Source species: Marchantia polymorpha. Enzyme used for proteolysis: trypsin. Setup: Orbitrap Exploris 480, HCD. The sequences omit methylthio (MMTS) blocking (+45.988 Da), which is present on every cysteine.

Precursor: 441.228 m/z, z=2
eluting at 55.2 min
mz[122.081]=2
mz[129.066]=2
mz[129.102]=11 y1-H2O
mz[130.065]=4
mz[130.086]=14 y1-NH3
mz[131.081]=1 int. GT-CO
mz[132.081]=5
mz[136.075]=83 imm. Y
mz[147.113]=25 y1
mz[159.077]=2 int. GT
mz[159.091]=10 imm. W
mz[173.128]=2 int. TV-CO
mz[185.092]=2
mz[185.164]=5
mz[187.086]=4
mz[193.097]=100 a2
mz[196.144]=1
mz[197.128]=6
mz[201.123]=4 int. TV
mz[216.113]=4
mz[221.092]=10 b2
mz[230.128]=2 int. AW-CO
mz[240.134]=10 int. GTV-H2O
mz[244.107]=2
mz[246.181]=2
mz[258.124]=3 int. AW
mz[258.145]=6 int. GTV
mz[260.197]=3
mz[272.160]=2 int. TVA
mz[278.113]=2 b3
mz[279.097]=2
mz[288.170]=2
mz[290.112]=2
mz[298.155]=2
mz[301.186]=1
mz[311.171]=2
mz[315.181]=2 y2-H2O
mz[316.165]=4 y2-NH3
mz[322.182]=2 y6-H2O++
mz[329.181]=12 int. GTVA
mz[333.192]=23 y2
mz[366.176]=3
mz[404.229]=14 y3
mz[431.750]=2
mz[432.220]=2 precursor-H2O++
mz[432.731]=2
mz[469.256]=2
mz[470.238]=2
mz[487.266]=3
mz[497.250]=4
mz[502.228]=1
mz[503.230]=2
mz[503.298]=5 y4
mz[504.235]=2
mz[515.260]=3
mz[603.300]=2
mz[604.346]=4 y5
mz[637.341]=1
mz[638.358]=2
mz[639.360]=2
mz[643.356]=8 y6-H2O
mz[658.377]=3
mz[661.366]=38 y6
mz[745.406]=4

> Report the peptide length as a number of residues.
Peptide length = 8 residues.

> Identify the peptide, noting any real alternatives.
{"GYGTVAWK": "99%"}

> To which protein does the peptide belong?
Cellulose synthase (AXG93_702s1210, A0A176W919), residues 224 to 231.